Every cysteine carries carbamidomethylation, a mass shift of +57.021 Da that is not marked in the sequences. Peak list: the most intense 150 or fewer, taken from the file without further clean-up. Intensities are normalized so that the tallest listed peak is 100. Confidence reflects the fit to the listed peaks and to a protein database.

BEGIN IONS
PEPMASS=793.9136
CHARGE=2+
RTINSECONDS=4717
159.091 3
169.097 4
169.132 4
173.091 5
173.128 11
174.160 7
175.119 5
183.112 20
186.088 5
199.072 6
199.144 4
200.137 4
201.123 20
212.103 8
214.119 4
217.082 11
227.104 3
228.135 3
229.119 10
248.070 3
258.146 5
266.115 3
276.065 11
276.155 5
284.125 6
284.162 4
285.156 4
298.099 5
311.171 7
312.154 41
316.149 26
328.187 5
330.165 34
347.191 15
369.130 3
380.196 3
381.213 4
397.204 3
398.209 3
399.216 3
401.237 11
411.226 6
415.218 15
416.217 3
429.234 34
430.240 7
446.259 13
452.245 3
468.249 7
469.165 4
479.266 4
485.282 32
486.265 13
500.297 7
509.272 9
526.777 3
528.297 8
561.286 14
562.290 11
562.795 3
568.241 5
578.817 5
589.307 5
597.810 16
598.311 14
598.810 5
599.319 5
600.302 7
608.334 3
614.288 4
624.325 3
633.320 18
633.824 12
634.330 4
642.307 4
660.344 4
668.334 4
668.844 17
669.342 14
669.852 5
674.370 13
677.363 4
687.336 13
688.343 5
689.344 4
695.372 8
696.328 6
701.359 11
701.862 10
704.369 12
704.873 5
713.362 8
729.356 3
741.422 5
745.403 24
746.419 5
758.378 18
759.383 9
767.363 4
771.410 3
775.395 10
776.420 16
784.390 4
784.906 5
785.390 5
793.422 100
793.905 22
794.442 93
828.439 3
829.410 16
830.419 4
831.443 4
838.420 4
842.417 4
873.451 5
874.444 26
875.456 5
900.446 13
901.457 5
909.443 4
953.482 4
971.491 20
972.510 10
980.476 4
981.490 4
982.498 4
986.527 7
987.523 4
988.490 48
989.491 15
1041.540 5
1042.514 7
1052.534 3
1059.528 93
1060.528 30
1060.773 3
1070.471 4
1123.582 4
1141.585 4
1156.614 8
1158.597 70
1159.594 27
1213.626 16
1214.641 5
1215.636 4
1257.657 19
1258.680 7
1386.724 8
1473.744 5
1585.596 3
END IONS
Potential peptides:
* ISEVVANEALDVAEK: confident
Mass error: -4.6 ppm
Explained intensity: 45%
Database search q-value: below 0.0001
Measured neutral mass: 1585.813 Da
Order not fixed by the main ion series: E14-K15
Marked peaks:
276.16 y2
347.19 y3
446.26 y4
561.29 y5
674.37 y6
745.40 y7
874.44 y8
988.49 y9
1059.53 y10
1158.60 y11
1257.66 y12
1386.72 y13
1473.74 y14
201.12 b2
330.17 b3
429.23 b4
528.30 b5
842.42 b8
1141.59 b11
258.15 y2-H2O
1042.51 y10-NH3
183.11 b2-H2O
312.15 b3-H2O
411.23 b4-H2O
695.37 b7-H2O
173.13 a2
401.24 a4
784.91 p-H2O++
785.39 p-NH3++
186.09 internal AN
199.07 internal SE-H2O
199.14 internal VV
217.08 internal SE
229.12 internal EV
285.16 internal VAN
316.15 internal SEV
328.19 internal EVV
415.22 internal SEVV
430.24 b4 13C
989.49 y9 13C
1060.53 y10 13C
1159.59 y11 13C
Further peaks fit a co-eluting peptide: TALPDRPETAAAAAAAAAASDPAAAR, charge 3, m/z 793.40; its peaks: b2 173.09, y1 175.12, y5 485.28, y7 687.34, y8 758.38, y9 829.41, y10 900.45, y11 971.49, b9 981.49, b10 1052.53

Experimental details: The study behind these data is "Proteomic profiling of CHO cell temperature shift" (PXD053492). Sample species: Cricetulus griseus. Recorded for this sample: strain: CHO-K1 (monoclonal antibody producing); material: cells; medium: SFM-II; treatment: temperature shift to 31 °C. Proteolysis was carried out with trypsin. Instrument used: Orbitrap Eclipse. Fragmentation used: HCD.